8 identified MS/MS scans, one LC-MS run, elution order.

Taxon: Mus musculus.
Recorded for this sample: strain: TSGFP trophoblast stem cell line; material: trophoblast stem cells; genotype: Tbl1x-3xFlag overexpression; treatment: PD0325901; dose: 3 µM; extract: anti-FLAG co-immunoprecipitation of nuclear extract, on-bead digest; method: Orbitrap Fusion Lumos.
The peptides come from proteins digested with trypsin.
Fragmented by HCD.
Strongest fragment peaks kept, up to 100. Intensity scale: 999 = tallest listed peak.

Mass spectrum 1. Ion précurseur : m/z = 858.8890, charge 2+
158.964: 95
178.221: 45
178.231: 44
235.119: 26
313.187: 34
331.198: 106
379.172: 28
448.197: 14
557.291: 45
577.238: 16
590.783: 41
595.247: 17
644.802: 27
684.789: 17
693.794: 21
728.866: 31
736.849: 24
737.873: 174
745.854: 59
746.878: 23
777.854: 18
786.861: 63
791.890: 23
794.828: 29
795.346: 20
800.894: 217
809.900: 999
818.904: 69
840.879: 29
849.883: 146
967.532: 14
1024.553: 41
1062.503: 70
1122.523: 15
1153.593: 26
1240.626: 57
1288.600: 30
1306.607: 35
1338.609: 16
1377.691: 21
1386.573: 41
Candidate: GSPHSEGGKRS(ph)PEPSK (strong)
Share of listed intensity explained: 74% | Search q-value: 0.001 | Precursor neutral mass: 1715.763 Da
Peak assignments: 809.90: prec-H3PO4++ | 737.87: y14-H3PO4++ | 849.88: prec-H2O++ | 331.20: y3 | 1062.50: b11-H3PO4 | 786.86: y14++ | 1240.63: y12-H3PO4 | 557.29: y5 | 1024.55: y10-H3PO4 | 1386.57: b13 | 313.19: y3-H2O | 1288.60: b13-H3PO4 | 379.17: b4 | 644.80: b13-H3PO4++ | 1153.59: y11-H3PO4 | 235.12: internal PH | 736.85: b15-H3PO4++ | 693.79: b13++ | 1377.69: y13-H3PO4 | 777.85: y14-H2O++ | 595.25: b6 | 684.79: b13-H2O++ | 577.24: b6-H2O | 1338.61: y12 | 1122.52: y10 | 967.53: y9-H3PO4 | 448.20: b5-H2O

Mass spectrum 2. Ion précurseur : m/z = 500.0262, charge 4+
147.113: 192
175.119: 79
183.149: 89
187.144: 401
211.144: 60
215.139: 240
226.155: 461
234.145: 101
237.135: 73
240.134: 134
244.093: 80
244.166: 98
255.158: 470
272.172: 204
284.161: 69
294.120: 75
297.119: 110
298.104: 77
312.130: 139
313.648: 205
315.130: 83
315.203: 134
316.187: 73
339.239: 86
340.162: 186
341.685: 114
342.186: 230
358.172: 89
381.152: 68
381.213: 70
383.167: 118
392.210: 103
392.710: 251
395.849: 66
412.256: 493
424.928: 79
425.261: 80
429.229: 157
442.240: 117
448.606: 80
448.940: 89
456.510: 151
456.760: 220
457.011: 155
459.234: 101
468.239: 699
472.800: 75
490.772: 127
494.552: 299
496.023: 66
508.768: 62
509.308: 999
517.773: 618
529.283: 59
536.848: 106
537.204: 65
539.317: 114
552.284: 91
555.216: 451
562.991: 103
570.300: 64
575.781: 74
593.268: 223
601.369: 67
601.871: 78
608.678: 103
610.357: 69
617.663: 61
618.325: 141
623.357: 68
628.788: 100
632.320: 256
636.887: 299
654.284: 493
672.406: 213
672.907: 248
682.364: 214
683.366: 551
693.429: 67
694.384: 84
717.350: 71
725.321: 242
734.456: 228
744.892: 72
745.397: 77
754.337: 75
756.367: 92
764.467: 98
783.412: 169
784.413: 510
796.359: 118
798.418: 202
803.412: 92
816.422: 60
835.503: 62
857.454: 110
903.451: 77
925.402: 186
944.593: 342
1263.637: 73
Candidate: SSHAGDVAAEKPIPKPPPAK (very strong)
Share of listed intensity explained: 47% | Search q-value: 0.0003 | Precursor neutral mass: 1996.076 Da
Peak assignments: 509.31: y5 | 784.41: b16-H2O++ | 412.26: y4 | 654.28: b7 | 255.16: y5++ | 555.22: b6 | 944.59: y9 | 636.89: y12++ | 632.32: b13++ | 672.91: y13++ isotope | 725.32: b8 | 734.46: y7 | 456.76: y18++++ isotope | 672.41: y13++ | 147.11: y1 | 925.40: b10 | 457.01: y18++++ 2nd isotope | 456.51: y18++++ | 312.13: b3 | 315.20: y3 | 796.36: b9 | 383.17: b4 | 536.85: y10++ | 448.94: y13+++ isotope | 339.24: internal KPI | 448.61: y13+++ | 244.09: internal AGD | 425.26: y12+++ isotope | 424.93: y12+++ | 601.87: y11++ isotope | 745.40: b15++ isotope | 472.80: y9++ | 294.12: b3-H2O | 575.78: b12++ | 1263.64: b13 | 744.89: b15++ | 381.15: internal HAGD | 601.37: y11++ | 537.20: b6-H2O | 617.66: b19+++ | 529.28: b16+++

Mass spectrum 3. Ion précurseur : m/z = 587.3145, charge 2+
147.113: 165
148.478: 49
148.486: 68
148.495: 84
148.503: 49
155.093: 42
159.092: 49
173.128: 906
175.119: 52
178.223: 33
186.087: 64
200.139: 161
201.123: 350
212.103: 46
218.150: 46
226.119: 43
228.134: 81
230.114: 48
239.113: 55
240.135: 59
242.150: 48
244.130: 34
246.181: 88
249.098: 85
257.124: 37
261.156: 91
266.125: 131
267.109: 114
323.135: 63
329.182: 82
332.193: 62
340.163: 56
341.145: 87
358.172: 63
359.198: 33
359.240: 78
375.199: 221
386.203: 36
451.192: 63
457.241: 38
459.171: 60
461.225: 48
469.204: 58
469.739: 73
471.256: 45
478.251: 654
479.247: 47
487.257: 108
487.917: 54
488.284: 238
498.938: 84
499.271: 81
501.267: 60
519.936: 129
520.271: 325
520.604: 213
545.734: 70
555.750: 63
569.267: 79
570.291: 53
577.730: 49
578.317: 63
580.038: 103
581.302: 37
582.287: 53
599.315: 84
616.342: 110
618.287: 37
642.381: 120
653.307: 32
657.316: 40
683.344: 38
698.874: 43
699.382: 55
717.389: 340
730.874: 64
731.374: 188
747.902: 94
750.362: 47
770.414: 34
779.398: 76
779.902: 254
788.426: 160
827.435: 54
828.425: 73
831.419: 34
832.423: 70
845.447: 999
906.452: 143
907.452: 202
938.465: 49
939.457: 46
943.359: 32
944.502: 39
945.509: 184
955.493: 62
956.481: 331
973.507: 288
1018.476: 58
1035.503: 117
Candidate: SLQGATQLNNK (very strong)
Share of listed intensity explained: 54% | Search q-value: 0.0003 | Precursor neutral mass: 1172.614 Da
Peak assignments: 845.45: y8 | 173.13: a2 | 478.25: y9-H2O++ | 201.12: b2 | 717.39: y6 | 956.48: y9-NH3 | 973.51: y9 | 488.28: y4 | 375.20: y3 | 147.11: y1 | 200.14: internal LN-CO | 788.43: y7 | 616.34: y5 | 487.26: y9++ | 261.16: y2 | 599.32: y5-NH3 | 329.18: b3 | 228.13: internal LN | 828.43: y8-NH3 | 186.09: internal QG | 358.17: y3-NH3 | 955.49: y9-H2O | 699.38: y6-H2O | 827.44: y8-H2O | 230.11: internal TQ | 242.15: internal LQ | 212.10: internal TQ-H2O | 471.26: y4-NH3 | 457.24: b5 | 257.12: internal QGA | 386.20: b4 | 770.41: y7-H2O | 244.13: y2-NH3 | 359.20: y6++

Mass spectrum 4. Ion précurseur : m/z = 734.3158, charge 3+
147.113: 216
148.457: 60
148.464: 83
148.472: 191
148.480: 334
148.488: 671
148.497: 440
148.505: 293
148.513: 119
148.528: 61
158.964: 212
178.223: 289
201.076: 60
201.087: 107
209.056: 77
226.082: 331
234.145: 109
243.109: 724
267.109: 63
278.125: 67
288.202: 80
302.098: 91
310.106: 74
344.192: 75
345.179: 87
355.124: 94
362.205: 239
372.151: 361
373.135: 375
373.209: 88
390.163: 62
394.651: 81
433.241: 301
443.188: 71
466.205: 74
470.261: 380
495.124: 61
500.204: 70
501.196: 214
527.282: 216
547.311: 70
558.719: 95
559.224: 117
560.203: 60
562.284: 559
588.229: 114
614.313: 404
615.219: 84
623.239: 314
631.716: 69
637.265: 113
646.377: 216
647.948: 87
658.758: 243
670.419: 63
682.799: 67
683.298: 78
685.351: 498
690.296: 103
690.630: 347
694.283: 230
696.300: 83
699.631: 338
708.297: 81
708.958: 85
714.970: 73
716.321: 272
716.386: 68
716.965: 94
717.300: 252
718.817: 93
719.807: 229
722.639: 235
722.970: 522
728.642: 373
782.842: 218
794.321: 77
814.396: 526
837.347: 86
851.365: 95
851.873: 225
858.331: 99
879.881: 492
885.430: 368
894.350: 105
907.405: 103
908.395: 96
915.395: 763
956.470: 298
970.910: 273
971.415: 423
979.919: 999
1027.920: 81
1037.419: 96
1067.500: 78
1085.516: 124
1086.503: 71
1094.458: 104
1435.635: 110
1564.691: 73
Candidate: NQEAGHEAAGEEAAEASGPPEK with a sodium ion in place of a proton (+21.982 Da); the site is not settled (strong)
Precursor neutral mass: 2199.926 Da
Peak assignments: 979.92: y20++ | 915.40: y19++ | 243.11: b2 | 814.40: y8 | 685.35: y7 | 879.88: y18++ | 971.42: y20-NH3++ | 614.31: y6 | 470.26: y4 | 728.64: prec-NH3+++ | 885.43: y9 | 372.15: b3 | 226.08: b2-NH3 | 623.24: b12++ | 956.47: y10 | 970.91: y20-H2O++ | 658.76: b13++ | 694.28: b14++ | 782.84: y16++ | 147.11: y1 | 527.28: y5 | 1085.52: y11 | 559.22: b11++ isotope | 637.27: b6 | 1435.64: y15 | 201.09: internal EA | 908.40: b9 | 558.72: b11++ | 851.37: y17++ | 355.12: b3-NH3 | 373.21: y3 | 837.35: b8 | 696.30: y21+++ | 1027.92: b21++ | 1067.50: y11-H2O | 683.30: y14++ isotope | 794.32: b16++ | 1564.69: y16 | 443.19: b4 | 500.20: b5 | 682.80: y14++ | 267.11: internal HE

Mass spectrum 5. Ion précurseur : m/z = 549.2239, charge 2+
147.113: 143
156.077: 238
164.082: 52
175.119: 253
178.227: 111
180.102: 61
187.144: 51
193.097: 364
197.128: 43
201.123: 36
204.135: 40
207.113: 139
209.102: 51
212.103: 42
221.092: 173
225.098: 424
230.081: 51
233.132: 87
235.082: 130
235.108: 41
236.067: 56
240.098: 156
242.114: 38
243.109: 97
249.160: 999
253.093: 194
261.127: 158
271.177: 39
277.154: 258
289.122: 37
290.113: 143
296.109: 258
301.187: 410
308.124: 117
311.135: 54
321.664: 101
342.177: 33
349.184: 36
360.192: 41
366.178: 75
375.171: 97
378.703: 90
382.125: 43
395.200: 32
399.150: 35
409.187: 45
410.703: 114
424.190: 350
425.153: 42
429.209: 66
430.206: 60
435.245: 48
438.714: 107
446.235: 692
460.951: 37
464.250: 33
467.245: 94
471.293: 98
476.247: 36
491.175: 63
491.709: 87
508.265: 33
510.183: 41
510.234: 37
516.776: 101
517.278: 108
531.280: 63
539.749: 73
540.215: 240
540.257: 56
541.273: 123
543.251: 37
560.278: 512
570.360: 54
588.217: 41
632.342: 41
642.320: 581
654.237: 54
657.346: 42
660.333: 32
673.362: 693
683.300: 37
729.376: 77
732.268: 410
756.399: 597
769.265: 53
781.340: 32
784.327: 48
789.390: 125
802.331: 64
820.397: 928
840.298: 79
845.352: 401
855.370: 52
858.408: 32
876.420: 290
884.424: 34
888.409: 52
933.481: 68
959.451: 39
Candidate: N(deam)HLGSYEC(mmts)K (very strong)
Share of listed intensity explained: 19% | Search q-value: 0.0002 | Precursor neutral mass: 1096.433 Da
Peak assignments: 225.10: a2 | 732.27: y6 | 845.35: y7 | 296.11: y2 | 540.22: prec-H2O++ | 253.09: b2 | 147.11: y1 | 235.08: b2-H2O | 491.71: y8++ | 366.18: b3 | 802.33: b7 | 236.07: b2-NH3 | 784.33: b7-H2O | 212.10: b4++ | 425.15: y3 | 588.22: y4 | 510.23: b5

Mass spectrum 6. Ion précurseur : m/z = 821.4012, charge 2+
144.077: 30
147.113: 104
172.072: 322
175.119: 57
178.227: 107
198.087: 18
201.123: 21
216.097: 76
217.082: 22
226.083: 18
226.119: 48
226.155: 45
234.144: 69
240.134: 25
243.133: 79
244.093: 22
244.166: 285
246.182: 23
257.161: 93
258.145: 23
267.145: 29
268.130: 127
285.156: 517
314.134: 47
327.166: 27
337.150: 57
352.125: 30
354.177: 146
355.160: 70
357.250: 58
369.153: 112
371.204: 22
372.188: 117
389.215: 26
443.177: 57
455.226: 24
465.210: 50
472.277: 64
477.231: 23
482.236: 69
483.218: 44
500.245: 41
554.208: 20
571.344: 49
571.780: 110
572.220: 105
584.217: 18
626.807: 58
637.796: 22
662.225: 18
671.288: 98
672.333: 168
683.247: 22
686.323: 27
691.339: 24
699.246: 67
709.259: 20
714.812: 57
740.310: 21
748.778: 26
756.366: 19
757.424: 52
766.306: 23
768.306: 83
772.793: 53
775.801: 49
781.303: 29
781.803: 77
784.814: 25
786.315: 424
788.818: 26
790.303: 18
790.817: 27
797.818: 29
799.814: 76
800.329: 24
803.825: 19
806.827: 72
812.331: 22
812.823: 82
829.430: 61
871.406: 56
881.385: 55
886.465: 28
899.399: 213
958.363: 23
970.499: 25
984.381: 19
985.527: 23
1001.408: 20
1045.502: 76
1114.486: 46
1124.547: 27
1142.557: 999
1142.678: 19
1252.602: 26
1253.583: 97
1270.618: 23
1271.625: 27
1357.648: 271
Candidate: NGLSQPSEEEVDIPK (very strong)
Share of listed intensity explained: 60% | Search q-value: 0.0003 | Precursor neutral mass: 1640.788 Da
Peak assignments: 1142.56: y10 | 285.16: b3 | 172.07: b2 | 244.17: y2 | 1357.65: y12 | 354.18: b4-H2O | 268.13: b3-NH3 | 372.19: b4 | 571.78: y10++ | 572.22: internal PSEEE | 147.11: y1 | 671.29: internal PSEEEV | 1253.58: y11-NH3 | 257.16: a3 | 1045.50: y9 | 216.10: internal SQ | 355.16: b4-NH3 | 482.24: b5-H2O | 472.28: y4 | 829.43: y7 | 357.25: y3 | 626.81: y11-H2O++ | 443.18: internal PSEE | 571.34: y5 | 226.12: internal QP | 314.13: internal PSE | 226.16: y2-H2O | 483.22: b5-NH3 | 500.25: b5 | 144.08: a2 | 267.15: b3-H2O | 1124.55: y10-H2O | 1271.63: y11 isotope | 1252.60: y11-H2O | 240.13: internal GLS-H2O | 258.15: internal GLS | 1270.62: y11 | 217.08: internal SE | 201.12: internal LS | 198.09: internal SQ-H2O

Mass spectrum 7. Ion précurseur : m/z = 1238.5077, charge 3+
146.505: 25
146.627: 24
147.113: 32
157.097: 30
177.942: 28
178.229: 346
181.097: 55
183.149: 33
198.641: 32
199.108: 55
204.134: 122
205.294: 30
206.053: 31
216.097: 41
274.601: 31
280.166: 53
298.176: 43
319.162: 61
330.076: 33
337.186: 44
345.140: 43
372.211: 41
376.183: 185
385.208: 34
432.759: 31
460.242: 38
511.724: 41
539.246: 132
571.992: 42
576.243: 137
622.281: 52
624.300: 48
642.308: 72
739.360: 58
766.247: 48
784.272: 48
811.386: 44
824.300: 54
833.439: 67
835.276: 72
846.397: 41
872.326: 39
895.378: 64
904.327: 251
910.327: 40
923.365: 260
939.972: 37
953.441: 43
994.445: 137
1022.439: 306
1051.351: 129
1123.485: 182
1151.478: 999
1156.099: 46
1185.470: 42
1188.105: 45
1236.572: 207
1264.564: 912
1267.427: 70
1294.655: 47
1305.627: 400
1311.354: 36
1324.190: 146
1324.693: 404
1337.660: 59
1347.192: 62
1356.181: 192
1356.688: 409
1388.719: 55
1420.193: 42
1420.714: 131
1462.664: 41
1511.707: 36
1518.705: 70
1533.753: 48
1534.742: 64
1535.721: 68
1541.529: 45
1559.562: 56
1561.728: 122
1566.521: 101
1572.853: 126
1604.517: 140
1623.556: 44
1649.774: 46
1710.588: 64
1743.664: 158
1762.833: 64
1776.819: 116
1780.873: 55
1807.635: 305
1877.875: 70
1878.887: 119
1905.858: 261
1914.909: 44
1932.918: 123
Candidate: RC(mmts)SETGGSVVELPTVSQEPSGPSDSETDC(mmts)M(ox)YGN(deam)GK picked at isotope +1 (strong)
Share of listed intensity explained: 58% | Precursor neutral mass: 3712.501 Da (M+1 peak)
Peak assignments: 1151.48: b11 | 1264.56: b12 | 1022.44: b10 | 1807.64: y17 | 1905.86: b18 | 923.37: b9 | 904.33: y17++ | 1236.57: a12 | 376.18: y4 | 1123.49: a11 | 576.24: b11++ | 994.45: a10 | 539.25: y5 | 1051.35: y9 | 1561.73: b15 | 204.13: y2 | 1878.89: a18 isotope | 1776.82: b17 | 1566.52: y14 | 642.31: internal PTVSQE | 835.28: y7 | 1267.43: y11 | 1877.88: a18 | 1710.59: y16 | 895.38: a9 | 319.16: y3 | 1559.56: y15-CH4SO | 181.10: internal PT-H2O | 199.11: internal PT | 824.30: b8 | 280.17: internal PTV-H2O | 622.28: y6-CH4SO | 1623.56: y15 | 345.14: internal SQE | 953.44: b18++ | 298.18: internal PTV | 216.10: internal SQ | 1462.66: b14 | 511.72: b10++ | 872.33: y17-CH4SO++ | 385.21: internal PTVS | 147.11: y1

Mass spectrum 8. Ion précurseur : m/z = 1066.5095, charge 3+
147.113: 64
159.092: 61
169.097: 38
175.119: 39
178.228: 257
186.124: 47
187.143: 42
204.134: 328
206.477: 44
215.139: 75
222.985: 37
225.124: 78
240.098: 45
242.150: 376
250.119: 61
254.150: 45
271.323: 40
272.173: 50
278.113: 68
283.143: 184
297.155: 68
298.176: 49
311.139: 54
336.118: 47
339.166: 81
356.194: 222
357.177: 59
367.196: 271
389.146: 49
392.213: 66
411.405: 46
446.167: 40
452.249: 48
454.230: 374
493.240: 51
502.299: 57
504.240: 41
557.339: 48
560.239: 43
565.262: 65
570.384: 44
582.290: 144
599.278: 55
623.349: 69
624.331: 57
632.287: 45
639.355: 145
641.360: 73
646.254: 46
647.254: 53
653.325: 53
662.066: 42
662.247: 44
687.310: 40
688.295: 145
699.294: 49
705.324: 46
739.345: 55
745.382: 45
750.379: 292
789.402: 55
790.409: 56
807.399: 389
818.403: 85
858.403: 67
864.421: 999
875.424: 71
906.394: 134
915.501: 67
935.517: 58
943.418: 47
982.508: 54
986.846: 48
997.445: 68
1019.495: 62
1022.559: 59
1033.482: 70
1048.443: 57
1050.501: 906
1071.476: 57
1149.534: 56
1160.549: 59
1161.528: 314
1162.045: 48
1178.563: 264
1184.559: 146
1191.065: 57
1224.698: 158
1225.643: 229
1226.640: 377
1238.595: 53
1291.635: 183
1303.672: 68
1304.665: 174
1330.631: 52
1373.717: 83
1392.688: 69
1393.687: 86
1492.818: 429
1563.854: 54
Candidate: LQNYGELGPGTTGANSSGTTLQWGGPAQSYGK (very strong)
Share of listed intensity explained: 58% | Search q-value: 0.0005 | Precursor neutral mass: 3196.507 Da
Peak assignments: 864.42: y9 | 1050.50: y10 | 807.40: y8 | 242.15: b2 | 454.23: y4 | 204.13: y2 | 1161.53: y11-NH3 | 750.38: y7 | 367.20: y3 | 1178.56: y11 | 356.19: b3 | 1291.64: y12 | 688.30: b6-NH3 | 582.29: y5 | 1393.69: y13 isotope | 818.40: b7 | 339.17: b3-NH3 | 225.12: b2-NH3 | 215.14: internal TL | 875.42: b8 | 1033.48: y10-NH3 | 1392.69: y13 | 297.16: internal PAQ | 278.11: internal NY | 858.40: b8-NH3 | 565.26: y5-NH3 | 147.11: y1 | 250.12: internal NY-CO | 159.09: imm(W) | 1160.55: y11-H2O | 357.18: internal GELG | 790.41: a7 | 653.33: y6 | 1238.60: y26-NH3++ | 1162.05: y24++ | 186.12: y2-H2O | 705.32: b6 | 187.14: internal TL-CO | 687.31: b6-H2O | 169.10: internal PA